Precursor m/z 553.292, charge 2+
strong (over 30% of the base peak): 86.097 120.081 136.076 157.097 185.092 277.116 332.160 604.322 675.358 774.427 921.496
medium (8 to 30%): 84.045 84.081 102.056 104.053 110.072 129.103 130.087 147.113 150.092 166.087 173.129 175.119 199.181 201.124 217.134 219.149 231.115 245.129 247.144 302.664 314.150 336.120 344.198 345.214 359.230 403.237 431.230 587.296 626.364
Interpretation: SPFVAPFGQR - 0.99
Modifications: none
Explained intensity: 61%
Protein match: RNA helicase (SMACR_07645, A0A8S8ZWU4)
Residues: 1198-1207
Fragment annotation: 84.045 imm. Q-NH3 | 120.081 imm. F | 157.097 a2 | 175.119 y1 | 185.092 b2 | 217.134 internal PF-CO | 219.149 internal FV-CO | 245.129 internal PF | 247.144 internal FV | 302.664 y5++ | 314.150 b3-H2O | 332.160 b3 | 344.198 internal PFV | 403.237 a4 | 431.230 b4 | 587.296 y5-NH3 | 604.322 y5 | 675.358 y6 | 774.427 y7 | 921.496 y8

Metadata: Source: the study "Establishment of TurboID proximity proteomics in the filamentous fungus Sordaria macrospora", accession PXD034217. Species sampled: Sordaria macrospora. Recorded for this sample: material: mycelium; medium: Sordaria Westergaard's medium with 50 nM biotin and 40 mg/L arginine; time: 4 days growth; treatment: biotin boost 10 µM, 30 min; extract: biotin affinity purification (Strep-Tactin). The proteins underwent trypsin digestion. MS/MS acquired on Q Exactive HF. Multiply charged fragments may be listed at their singly charged m/z, since the data were charge-deconvoluted.